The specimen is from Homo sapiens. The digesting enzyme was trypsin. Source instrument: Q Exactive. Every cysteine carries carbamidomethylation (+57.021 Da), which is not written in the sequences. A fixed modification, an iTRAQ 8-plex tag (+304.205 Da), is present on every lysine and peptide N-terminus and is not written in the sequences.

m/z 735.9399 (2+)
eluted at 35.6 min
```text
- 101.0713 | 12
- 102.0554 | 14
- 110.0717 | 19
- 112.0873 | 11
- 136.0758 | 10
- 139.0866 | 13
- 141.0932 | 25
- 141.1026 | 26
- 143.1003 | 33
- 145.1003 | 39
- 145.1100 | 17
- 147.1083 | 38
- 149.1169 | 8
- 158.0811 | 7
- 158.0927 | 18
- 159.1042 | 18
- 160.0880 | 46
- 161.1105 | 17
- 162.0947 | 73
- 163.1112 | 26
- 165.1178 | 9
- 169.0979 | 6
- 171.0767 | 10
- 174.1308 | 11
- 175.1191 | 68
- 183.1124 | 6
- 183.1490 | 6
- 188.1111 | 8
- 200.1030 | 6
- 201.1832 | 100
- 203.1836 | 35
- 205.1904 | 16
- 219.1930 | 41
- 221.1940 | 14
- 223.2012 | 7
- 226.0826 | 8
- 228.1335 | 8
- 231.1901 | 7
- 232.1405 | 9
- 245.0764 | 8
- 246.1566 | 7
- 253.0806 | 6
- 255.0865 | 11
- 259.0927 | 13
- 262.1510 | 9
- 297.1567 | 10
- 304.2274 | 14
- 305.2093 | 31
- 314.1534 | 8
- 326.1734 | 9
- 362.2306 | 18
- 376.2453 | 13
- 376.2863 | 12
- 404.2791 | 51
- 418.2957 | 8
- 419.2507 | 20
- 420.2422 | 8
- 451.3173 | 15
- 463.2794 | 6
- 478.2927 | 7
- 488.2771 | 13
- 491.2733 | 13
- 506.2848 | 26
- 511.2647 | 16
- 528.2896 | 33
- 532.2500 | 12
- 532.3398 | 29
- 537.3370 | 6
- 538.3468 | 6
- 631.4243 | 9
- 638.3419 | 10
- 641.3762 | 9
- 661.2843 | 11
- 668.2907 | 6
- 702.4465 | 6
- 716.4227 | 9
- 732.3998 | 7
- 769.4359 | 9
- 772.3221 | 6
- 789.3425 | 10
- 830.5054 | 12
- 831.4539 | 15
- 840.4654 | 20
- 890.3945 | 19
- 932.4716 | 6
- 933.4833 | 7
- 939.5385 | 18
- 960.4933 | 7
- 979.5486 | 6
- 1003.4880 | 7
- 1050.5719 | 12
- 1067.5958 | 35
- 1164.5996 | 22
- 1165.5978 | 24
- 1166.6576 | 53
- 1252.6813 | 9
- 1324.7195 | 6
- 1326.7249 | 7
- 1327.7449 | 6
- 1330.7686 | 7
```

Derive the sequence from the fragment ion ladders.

The precursor at m/z 735.9399 with charge 2+ has a neutral mass of 1469.865 Da.

Reading from the C-terminal end, the y series starts at water plus a proton (19.018):
y1 175.1191: +156.1013 = R
y2 232.1405: +57.0214 = G
y 528.2896: +296.1491 = residues not identified by this step
y 641.3762: +113.0866 = L/I
y 769.4359: +128.0597 = Q
y 840.4654: +71.0295 = A
y 939.5385: +99.0731 = V
y 1067.5958: +128.0573 = Q
How far from the last y ion to MH+? 403.28 = V with the terminal +304.21

b series, read from the N-terminus, starting from a proton (1.007):
b1 404.2791: +403.2718 = V with the terminal +304.21
b2 532.3398: +128.0607 = Q
b4 702.4465: +170.1067 = a mass that would fit A + V, or G + L/I
b5 830.5054: +128.0589 = Q

What the steps support is VQVAQL[296.1491 Da]GR; they leave the rest open. Mass does not tell L from I, so L stands for either.

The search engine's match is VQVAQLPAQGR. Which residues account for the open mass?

PAQ weighs 296.148, for the gap of 296.1491.
Its calculated mass is 1469.862 Da, and the precursor gives 1469.865.

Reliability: 0.99
Explained peaks:
m/z 101.0713: Imm-Q
m/z 112.0873: Imm-R-NH3
m/z 158.0927: y1-NH3
m/z 175.1191: y1
m/z 232.1405: y2
m/z 297.1567: int(PAQ)
m/z 376.2863: a1
m/z 404.2791: b1
m/z 511.2647: y5-NH3
m/z 528.2896: y5
m/z 532.3398: b2
m/z 641.3762: y6
m/z 702.4465: b4
m/z 769.4359: y7
m/z 830.5054: b5
m/z 840.4654: y8
m/z 939.5385: y9
m/z 1050.5719: y10-NH3
m/z 1067.5958: y10